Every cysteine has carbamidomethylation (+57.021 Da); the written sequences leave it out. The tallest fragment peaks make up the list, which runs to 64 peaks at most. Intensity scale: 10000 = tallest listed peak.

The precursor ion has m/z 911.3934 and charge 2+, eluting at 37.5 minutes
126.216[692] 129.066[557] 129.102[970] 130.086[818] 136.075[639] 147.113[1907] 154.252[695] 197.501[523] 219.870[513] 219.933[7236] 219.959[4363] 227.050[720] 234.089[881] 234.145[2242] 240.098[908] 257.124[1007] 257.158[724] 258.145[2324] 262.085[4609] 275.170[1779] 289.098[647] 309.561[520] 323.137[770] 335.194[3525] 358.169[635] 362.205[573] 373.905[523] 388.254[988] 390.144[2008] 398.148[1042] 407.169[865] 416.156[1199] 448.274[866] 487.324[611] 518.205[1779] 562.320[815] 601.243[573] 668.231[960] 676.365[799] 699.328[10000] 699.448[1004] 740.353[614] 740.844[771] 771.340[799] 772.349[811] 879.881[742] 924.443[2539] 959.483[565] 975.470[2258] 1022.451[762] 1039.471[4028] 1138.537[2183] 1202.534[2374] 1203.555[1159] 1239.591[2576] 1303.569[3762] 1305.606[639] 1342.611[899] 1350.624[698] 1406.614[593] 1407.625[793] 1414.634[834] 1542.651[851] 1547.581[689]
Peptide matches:
- DYHGQM(ox)DNENDVLQK | 0.95
Modifications: oxidation on M6; Chemical formula: C74H112N22O30S; Monoisotopic mass: 1820.7635 Da; Share of listed intensity explained: 18%; Cleavages seen: 8 of 14; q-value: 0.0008; Protein match: arginine kinase (Argk3, Q9VF23); Location: 179-193
Matched peaks:
ion	m/z
y_1-H2O	129.10
y_1-NH3	130.09
imm. Y	136.08
y_1	147.11
y_2-NH3	258.15
y_2	275.17
y_3	388.25
b_3-H2O	398.15
b_3	416.16
y_4	487.32
b_5	601.24
b_11²⁺	668.23
y_13²⁺	772.35
y_8	959.48
y_12	1406.61
y_12 iso1	1407.63
b_13	1547.58
Probably co-isolated: TCQQTYDTM(ox)NNLTSK (2+), giving y_2 234.15, b_2 262.09, y_3 335.19, b_3 390.14, y_4 448.27, b_4 518.21, y_5 562.32, y_6 676.37, y_8 924.44, y_9 1039.47, y_10 1202.53

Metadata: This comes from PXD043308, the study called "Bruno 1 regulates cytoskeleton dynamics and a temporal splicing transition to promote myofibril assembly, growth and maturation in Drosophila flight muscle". The specimen is from Drosophila melanogaster. Experimental condition: material: flight muscle. Digestion enzyme: trypsin. These are HCD spectra acquired on Q Exactive HF.